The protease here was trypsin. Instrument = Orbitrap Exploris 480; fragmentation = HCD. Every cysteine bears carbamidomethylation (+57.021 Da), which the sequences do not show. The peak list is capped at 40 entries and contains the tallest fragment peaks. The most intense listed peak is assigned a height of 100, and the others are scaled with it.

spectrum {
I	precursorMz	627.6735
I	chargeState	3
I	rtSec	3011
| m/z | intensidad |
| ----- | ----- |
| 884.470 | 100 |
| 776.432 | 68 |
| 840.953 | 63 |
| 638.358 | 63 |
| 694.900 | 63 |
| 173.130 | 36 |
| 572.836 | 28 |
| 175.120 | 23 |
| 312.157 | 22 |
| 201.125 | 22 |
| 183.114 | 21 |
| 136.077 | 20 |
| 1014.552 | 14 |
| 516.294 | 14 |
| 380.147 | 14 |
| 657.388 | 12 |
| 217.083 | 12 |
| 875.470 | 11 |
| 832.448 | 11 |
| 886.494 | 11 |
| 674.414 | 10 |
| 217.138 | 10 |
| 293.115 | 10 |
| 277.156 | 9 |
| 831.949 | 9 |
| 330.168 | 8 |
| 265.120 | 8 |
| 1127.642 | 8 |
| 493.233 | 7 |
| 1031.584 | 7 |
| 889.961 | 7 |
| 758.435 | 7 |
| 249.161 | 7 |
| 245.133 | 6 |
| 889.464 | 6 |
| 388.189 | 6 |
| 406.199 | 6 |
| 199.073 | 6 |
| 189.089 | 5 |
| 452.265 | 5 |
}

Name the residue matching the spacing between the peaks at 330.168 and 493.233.
Observed 163.065, residue mass 163.063, matched to tyrosine (Y).

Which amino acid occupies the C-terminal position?
Arginine, symbol R.

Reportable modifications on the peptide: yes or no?
No reportable modification.

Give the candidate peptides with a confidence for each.
LSEYLMIQQTPFVRR
ID confidence: confident

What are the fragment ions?
175.120,y1
674.414,y5
452.265,y7 2+
1031.584,y8
516.294,y8 2+
572.836,y9 2+
638.358,y10 2+
694.900,y11 2+
776.432,y12 2+
840.953,y13 2+
884.470,y14 2+
201.125,b2
330.168,b3
493.233,b4
657.388,y5-NH3
758.435,y6-NH3
886.494,y7-NH3
1014.552,y8-NH3
1127.642,y9-NH3
831.949,y13-H2O 2+
832.448,y13-NH3 2+
875.470,y14-H2O 2+
183.114,b2-H2O
312.157,b3-H2O
173.130,a2
189.089,internal SE-CO
199.073,internal SE-H2O
217.083,internal SE
217.138,internal LM-CO
245.133,internal LM
249.161,internal YL-CO
265.120,internal EY-CO
277.156,internal YL
293.115,internal EY
380.147,internal SEY
388.189,internal EYL-H2O
406.199,internal EYL
136.077,immonium Y

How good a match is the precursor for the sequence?
With a calculated m/z of 627.6732, the error comes to +0.4 ppm.